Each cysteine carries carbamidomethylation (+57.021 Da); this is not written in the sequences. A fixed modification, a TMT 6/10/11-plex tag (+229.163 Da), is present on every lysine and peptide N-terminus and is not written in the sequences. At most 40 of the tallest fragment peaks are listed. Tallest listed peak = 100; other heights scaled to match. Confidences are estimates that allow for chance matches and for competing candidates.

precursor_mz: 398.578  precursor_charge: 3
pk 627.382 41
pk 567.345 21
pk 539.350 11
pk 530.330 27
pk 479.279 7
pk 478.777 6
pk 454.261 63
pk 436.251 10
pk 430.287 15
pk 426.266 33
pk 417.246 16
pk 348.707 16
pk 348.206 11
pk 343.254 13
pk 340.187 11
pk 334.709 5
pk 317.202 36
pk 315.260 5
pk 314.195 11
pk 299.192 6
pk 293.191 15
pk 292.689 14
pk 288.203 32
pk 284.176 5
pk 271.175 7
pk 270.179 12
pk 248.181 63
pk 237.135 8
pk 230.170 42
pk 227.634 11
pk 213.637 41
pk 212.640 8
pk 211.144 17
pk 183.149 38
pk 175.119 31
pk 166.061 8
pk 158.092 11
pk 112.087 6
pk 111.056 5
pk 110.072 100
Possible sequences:
#1 SHLPLELR (99%)
Modified residues: only the fixed ones | Formula: C51[13C]4H93N14[15N]O14 | Theoretical neutral mass: 1192.7131 Da | Bonds covered: 7 of 7 | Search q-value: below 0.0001 | Neutral mass: 1192.712 Da | Order not fixed by the main ion series: none
Matched peaks: {"110.072": "imm. H", "454.261": "b2", "230.170": "cleaved tag", "627.382": "y5", "183.149": "int(LP-CO)", "317.202": "b1", "426.266": "a2", "288.203": "y2", "175.119": "y1", "530.330": "y4", "567.345": "b3", "211.144": "int(LP)", "417.246": "y3", "348.206": "int(HLP)", "539.350": "a3", "158.092": "y1-NH3", "227.634": "b2++", "314.195": "y5++", "340.187": "int(PLE)", "436.251": "b2-H2O", "271.175": "y2-NH3", "112.087": "imm. R-NH3", "284.176": "b3++"}

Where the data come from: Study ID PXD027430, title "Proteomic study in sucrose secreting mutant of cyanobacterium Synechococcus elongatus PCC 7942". The sample is from Synechococcus elongatus PCC 7942 = FACHB-805. Protein digestion was performed with trypsin. MS used: Q Exactive HF.